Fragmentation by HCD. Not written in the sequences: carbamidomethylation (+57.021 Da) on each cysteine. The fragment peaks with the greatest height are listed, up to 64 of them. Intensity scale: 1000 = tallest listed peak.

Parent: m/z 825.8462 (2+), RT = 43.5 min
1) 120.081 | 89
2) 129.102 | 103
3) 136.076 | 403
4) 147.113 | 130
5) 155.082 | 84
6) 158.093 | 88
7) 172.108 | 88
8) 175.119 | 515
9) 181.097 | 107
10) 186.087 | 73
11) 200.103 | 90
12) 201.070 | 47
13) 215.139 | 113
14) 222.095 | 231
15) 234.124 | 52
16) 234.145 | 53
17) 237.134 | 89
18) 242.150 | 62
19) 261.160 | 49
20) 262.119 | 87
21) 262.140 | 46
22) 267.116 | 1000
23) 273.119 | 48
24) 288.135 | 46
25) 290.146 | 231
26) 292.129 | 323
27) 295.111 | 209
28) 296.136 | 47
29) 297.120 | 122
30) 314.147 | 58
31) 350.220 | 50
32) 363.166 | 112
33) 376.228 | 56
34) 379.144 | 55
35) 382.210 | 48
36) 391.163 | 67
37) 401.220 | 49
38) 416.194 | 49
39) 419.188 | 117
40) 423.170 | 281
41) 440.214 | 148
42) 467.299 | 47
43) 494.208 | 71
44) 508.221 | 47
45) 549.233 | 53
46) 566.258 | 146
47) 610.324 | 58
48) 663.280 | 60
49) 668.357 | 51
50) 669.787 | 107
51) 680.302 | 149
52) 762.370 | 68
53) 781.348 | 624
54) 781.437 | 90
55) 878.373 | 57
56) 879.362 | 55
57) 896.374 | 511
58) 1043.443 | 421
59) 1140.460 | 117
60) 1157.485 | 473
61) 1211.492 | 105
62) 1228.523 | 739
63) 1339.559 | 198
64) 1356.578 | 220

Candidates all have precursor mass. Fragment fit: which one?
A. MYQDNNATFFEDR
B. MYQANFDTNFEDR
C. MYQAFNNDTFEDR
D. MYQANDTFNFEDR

Answer: B
The number of matched b and y ions is 8 for A, 14 for B, 11 for C and 12 for D.

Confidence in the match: 0.99
Ion assignments: 120.081 [imm(F)], 136.076 [imm(Y)], 158.093 [y1-NH3], 172.108 [internal-QA-CO], 175.119 [y1], 186.087 [internal-AN], 200.103 [internal-QA], 234.124 [internal-NF-CO], 262.119 [internal-NF], 267.116 [a2], 273.119 [y2-NH3], 290.146 [y2], 292.129 [internal-YQ], 295.111 [b2], 314.147 [internal-QAN], 363.166 [internal-YQA], 391.163 [internal-NFE], 419.188 [y3], 423.170 [b3], 494.208 [b4], 549.233 [y4-NH3], 566.258 [y4], 663.280 [y5-NH3], 669.787 [y11-H2O^2], 680.302 [y5], 781.348 [y6], 896.374 [y7], 1043.443 [y8], 1140.460 [y9-NH3], 1157.485 [y9], 1211.492 [y10-NH3], 1228.523 [y10], 1339.559 [y11-NH3], 1356.578 [y11]